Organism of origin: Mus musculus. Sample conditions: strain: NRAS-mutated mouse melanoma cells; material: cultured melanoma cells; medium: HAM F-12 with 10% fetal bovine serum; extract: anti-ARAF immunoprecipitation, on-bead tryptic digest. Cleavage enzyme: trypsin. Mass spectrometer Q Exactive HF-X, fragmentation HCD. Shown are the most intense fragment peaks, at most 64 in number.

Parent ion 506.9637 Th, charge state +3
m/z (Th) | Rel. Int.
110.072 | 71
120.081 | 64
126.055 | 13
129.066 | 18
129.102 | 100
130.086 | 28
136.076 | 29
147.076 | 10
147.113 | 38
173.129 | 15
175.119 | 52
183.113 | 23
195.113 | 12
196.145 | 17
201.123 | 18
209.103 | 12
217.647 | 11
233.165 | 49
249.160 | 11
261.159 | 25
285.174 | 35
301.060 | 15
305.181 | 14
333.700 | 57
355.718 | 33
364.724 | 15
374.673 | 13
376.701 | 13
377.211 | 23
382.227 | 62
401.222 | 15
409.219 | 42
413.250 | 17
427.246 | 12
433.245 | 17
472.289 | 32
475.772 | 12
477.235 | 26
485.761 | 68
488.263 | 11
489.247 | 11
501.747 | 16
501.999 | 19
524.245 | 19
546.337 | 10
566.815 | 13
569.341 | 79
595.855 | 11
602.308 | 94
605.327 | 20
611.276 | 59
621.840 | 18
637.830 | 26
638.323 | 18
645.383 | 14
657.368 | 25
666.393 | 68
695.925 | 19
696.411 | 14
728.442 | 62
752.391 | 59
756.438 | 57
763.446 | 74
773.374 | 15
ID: GATVTR(me)GVPPPPTVR (confidence 0.85); else none of these (confidence 0.15)
Modifications: methylation on R6
Elemental formula: C67H115N21O19
Precursor mass error: +1.0 ppm
Share of listed intensity explained: 34%
Cleavages seen: 9 of 14
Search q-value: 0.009
From protein: KH domain-containing, RNA-binding, signal transduction-associated protein 1 (Khdrbs1, Q60749)
Location: 326-340
Protein's organism: Mus musculus
Neutral mass: 1517.869 Da
Residues the ladder does not order: G1-A2, T5-G7, P12-V14
Peak identities:
175.119 → y1 +R
472.289 → y4 +PTV
569.341 → y5 +P
285.174 → y5++
666.393 → y6 +P
333.700 → y6++
763.446 → y7 +P
382.227 → y7++
595.855 → y11++
645.383 → y12++ +V
129.066 → b2 +GA
657.368 → b7
756.438 → b8 +V
427.246 → b9++ +P
475.772 → b10++ +P
728.442 → a8